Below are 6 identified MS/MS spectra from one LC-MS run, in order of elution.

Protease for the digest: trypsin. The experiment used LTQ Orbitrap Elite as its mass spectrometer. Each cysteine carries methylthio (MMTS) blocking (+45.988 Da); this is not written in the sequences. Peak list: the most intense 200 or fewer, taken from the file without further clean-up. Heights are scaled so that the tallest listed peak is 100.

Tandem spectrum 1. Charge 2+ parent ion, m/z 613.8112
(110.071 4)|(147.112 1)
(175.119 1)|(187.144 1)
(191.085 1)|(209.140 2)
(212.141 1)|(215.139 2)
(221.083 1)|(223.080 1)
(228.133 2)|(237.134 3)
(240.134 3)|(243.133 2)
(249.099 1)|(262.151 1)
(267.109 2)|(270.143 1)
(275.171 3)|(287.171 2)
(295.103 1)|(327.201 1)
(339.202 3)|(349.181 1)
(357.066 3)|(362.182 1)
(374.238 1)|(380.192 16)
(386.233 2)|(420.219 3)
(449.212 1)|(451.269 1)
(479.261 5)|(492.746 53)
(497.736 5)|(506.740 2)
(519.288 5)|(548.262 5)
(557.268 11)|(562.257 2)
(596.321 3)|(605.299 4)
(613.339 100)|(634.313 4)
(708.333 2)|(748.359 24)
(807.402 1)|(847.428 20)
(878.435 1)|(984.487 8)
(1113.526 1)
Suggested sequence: IEHVNDVASSR (0.99)
Molecular formula: C50H83N17O19
Monoisotopic mass: 1225.6051 Da
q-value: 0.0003
Fragment assignments: 175.12 (y1); 262.15 (y2); 349.18 (y3); 420.22 (y4); 519.29 (y5); 634.31 (y6); 748.36 (y7); 847.43 (y8); 984.49 (y9); 492.75 (y9(2+)); 1113.53 (y10); 557.27 (y10(2+)); 243.13 (b2); 380.19 (b3); 479.26 (b4); 708.33 (b6); 807.40 (b7); 878.44 (b8); 548.26 (y10-H2O(2+)); 362.18 (b3-H2O); 215.14 (a2); 451.27 (a4); 605.30 (precursor-NH3(2+)); 209.14 (int(HV-CO)); 237.13 (int(HV)); 249.10 (int(EH-H2O)); 267.11 (int(EH)); 110.07 (imm H)

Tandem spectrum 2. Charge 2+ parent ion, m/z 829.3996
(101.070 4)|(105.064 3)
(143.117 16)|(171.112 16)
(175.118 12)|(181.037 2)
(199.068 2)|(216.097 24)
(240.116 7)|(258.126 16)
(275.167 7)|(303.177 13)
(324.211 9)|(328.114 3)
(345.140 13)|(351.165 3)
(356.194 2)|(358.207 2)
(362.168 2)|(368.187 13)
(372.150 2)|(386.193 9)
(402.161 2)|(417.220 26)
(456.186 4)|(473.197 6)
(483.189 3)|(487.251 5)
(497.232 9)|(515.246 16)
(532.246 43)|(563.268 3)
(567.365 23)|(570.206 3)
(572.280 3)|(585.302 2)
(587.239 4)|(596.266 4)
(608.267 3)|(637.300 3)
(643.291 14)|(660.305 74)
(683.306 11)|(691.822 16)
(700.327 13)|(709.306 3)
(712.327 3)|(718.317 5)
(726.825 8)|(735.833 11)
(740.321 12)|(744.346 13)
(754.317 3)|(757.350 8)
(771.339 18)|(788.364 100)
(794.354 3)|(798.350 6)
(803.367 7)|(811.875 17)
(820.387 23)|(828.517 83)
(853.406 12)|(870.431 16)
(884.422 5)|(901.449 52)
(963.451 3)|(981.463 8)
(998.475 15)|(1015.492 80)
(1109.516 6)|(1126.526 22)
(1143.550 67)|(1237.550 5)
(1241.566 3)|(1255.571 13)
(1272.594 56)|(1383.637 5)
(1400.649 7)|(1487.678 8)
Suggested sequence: GLSQEQNLQQDNQR (0.99)
Molecular formula: C65H108N24O27
Monoisotopic mass: 1656.7816 Da
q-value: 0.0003
Fragment assignments: 175.12 (y1); 303.18 (y2); 417.22 (y3); 532.25 (y4); 660.31 (y5); 788.36 (y6); 901.45 (y7); 1015.49 (y8); 1143.55 (y9); 572.28 (y9(2+)); 1272.59 (y10); 1400.65 (y11); 1487.68 (y12); 744.35 (y12(2+)); 171.11 (b2); 515.25 (b5); 757.35 (b7); 870.43 (b8); 1241.57 (b11); 771.34 (y6-NH3); 884.42 (y7-NH3); 563.27 (y9-H2O(2+)); 1255.57 (y10-NH3); 691.82 (y11-H2O(2+)); 735.83 (y12-NH3(2+)); 497.23 (b5-H2O); 740.32 (b7-NH3); 853.41 (b8-NH3); 981.46 (b9-NH3); 1109.52 (b10-NH3); 143.12 (a2); 487.25 (a5); 820.39 (precursor-H2O(2+)); 216.10 (int(SQ)); 345.14 (int(SQE)); 356.19 (int(QNL)); 372.15 (int(EQN)); 473.20 (int(SQEQ)); 101.07 (imm Q)

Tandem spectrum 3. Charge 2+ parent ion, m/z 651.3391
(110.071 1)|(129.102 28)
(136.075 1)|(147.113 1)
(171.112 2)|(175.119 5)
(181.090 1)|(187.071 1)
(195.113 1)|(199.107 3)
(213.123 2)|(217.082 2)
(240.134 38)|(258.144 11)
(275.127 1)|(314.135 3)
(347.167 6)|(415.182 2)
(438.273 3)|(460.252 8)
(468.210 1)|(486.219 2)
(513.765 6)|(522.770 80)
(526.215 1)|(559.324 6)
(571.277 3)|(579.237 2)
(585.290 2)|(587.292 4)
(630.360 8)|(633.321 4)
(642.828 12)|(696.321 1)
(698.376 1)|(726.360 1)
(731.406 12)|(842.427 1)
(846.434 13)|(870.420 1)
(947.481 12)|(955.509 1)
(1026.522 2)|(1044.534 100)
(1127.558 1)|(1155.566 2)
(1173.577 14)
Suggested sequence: KEPTDTAVLGDR (0.99)
Molecular formula: C54H92N16O21
Monoisotopic mass: 1300.6623 Da
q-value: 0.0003
Fragment assignments: 175.12 (y1); 347.17 (y3); 460.25 (y4); 559.32 (y5); 630.36 (y6); 731.41 (y7); 846.43 (y8); 947.48 (y9); 1044.53 (y10); 522.77 (y10(2+)); 1173.58 (y11); 587.29 (y11(2+)); 258.14 (b2); 571.28 (b5); 842.43 (b8); 955.51 (b9); 1127.56 (b11); 1026.52 (y10-H2O); 513.77 (y10-H2O(2+)); 1155.57 (y11-H2O); 240.13 (b2-H2O); 642.83 (precursor-NH3(2+)); 171.11 (int(AV)); 199.11 (int(PT)); 217.08 (int(TD)); 314.14 (int(PTD)); 415.18 (int(PTDT)); 486.22 (int(PTDTA)); 585.29 (int(PTDTAV))

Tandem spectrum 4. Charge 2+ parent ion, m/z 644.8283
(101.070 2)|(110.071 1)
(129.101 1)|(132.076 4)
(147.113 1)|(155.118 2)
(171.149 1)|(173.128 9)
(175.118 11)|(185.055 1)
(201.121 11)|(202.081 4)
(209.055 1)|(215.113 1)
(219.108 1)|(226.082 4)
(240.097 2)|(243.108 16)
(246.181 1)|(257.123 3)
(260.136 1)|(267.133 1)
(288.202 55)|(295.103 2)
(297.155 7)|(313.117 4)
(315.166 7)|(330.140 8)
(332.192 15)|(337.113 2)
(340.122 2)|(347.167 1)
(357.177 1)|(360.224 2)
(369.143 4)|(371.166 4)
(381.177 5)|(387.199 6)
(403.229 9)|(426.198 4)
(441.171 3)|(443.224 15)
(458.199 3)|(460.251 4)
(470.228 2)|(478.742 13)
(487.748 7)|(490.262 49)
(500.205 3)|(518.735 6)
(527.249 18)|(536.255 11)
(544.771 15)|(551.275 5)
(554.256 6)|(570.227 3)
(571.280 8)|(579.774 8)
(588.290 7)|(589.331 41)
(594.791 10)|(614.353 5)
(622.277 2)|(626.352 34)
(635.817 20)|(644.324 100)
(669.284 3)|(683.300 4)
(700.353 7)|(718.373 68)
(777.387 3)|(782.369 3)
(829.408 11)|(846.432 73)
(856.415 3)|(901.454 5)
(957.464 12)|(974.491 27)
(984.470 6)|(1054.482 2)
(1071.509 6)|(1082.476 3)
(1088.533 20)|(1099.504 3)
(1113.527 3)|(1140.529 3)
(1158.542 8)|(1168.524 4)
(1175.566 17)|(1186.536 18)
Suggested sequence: LSNQQEVSDLR (0.99)
Molecular formula: C52H89N17O21
Monoisotopic mass: 1287.6419 Da
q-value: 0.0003
Fragment assignments: 175.12 (y1); 288.20 (y2); 403.23 (y3); 490.26 (y4); 589.33 (y5); 718.37 (y6); 846.43 (y7); 974.49 (y8); 487.75 (y8(2+)); 1088.53 (y9); 544.77 (y9(2+)); 1175.57 (y10); 588.29 (y10(2+)); 201.12 (b2); 315.17 (b3); 443.22 (b4); 571.28 (b5); 829.41 (y7-NH3); 957.46 (y8-NH3); 478.74 (y8-H2O(2+)); 1071.51 (y9-NH3); 536.26 (y9-NH3(2+)); 1158.54 (y10-NH3); 579.77 (y10-NH3(2+)); 297.16 (b3-H2O); 426.20 (b4-NH3); 554.26 (b5-NH3); 683.30 (b6-NH3); 782.37 (b7-NH3); 173.13 (a2); 635.82 (precursor-H2O(2+)); 202.08 (int(SN)); 215.11 (int(NQ-CO)); 243.11 (int(NQ)); 257.12 (int(QQ)); 330.14 (int(SNQ)); 357.18 (int(QEV)); 371.17 (int(NQQ)); 458.20 (int(SNQQ)); 101.07 (imm Q)

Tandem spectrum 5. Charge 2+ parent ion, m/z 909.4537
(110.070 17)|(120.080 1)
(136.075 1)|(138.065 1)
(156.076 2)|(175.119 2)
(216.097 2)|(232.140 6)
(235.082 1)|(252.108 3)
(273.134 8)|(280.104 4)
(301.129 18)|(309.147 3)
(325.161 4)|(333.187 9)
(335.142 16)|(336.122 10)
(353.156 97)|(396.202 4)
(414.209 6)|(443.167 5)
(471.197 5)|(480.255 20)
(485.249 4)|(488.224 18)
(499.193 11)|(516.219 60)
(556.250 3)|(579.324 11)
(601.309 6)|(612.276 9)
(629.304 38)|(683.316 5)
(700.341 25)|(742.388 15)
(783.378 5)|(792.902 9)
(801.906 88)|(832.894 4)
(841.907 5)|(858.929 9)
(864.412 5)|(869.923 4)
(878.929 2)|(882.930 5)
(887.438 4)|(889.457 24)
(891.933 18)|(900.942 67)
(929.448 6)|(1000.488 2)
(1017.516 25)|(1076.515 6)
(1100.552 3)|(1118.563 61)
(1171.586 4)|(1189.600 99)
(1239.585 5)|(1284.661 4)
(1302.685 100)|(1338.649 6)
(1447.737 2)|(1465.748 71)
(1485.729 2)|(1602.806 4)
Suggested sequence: TNHYLATQFYVFTGR (0.99)
Molecular formula: C85H120N22O23
Monoisotopic mass: 1816.8897 Da
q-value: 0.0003
Fragment assignments: 175.12 (y1); 232.14 (y2); 333.19 (y3); 480.26 (y4); 579.32 (y5); 742.39 (y6); 889.46 (y7); 1017.52 (y8); 1118.56 (y9); 1189.60 (y10); 1302.69 (y11); 1465.75 (y12); 1602.81 (y13); 801.91 (y13(2+)); 858.93 (y14(2+)); 216.10 (b2); 353.16 (b3); 516.22 (b4); 629.30 (b5); 700.34 (b6); 929.45 (b8); 1076.52 (b9); 1239.59 (b10); 1338.65 (b11); 1000.49 (y8-NH3); 1100.55 (y9-H2O); 1171.59 (y10-H2O); 1447.74 (y12-H2O); 792.90 (y13-H2O(2+)); 499.19 (b4-NH3); 612.28 (b5-NH3); 683.32 (b6-NH3); 783.38 (b7-H2O); 325.16 (a3); 488.22 (a4); 601.31 (a5); 900.94 (precursor-NH3(2+)); 252.11 (int(NH)); 273.13 (int(HY-CO)); 301.13 (int(HY)); 485.25 (int(HYLA)); 110.07 (imm H); 120.08 (imm F); 136.08 (imm Y)

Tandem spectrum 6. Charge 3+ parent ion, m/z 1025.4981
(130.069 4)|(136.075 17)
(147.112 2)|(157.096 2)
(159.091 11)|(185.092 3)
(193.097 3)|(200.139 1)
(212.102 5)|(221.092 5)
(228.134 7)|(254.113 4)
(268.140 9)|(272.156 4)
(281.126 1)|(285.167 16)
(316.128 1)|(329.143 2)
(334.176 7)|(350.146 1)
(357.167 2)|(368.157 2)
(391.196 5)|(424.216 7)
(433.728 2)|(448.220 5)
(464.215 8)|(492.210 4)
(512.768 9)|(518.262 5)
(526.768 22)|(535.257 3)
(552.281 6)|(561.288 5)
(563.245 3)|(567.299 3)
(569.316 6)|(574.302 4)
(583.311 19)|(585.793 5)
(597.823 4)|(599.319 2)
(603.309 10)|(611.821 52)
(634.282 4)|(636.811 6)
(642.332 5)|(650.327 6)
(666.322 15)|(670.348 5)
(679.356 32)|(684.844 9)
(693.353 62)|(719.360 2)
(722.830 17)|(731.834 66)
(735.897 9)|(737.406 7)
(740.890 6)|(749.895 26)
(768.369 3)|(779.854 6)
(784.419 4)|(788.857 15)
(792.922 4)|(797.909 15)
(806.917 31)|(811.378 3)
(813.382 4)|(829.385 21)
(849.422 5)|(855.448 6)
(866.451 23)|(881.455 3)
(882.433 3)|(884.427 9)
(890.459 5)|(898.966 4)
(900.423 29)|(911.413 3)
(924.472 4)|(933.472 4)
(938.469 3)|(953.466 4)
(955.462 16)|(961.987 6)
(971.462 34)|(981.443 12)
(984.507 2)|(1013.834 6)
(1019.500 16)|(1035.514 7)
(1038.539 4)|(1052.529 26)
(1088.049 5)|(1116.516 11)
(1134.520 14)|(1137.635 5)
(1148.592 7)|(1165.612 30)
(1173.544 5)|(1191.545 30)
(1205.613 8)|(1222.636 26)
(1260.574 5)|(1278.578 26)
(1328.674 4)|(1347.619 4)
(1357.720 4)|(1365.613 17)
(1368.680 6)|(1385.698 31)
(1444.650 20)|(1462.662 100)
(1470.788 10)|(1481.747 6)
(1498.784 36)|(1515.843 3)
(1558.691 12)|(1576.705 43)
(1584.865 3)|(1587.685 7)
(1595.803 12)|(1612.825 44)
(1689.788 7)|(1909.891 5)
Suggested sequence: QRPGQGLEWIGMIHPNSGSSNYNEKFK (0.90)
Molecular formula: C135H204N40O41S
Monoisotopic mass: 3073.4828 Da
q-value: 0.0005
Fragment assignments: 147.11 (y1); 1909.89 (y17); 285.17 (b2); 567.30 (b5); 737.41 (b7); 866.45 (b8); 433.73 (b8(2+)); 1052.53 (b9); 526.77 (b9(2+)); 1165.61 (b10); 583.31 (b10(2+)); 1222.64 (b11); 611.82 (b11(2+)); 268.14 (b2-NH3); 849.42 (b8-NH3); 1148.59 (b10-NH3); 574.30 (b10-H2O(2+)); 1205.61 (b11-NH3); 603.31 (b11-NH3(2+)); 1019.50 (precursor-H2O(3+)); 136.08 (imm Y); 159.09 (imm W)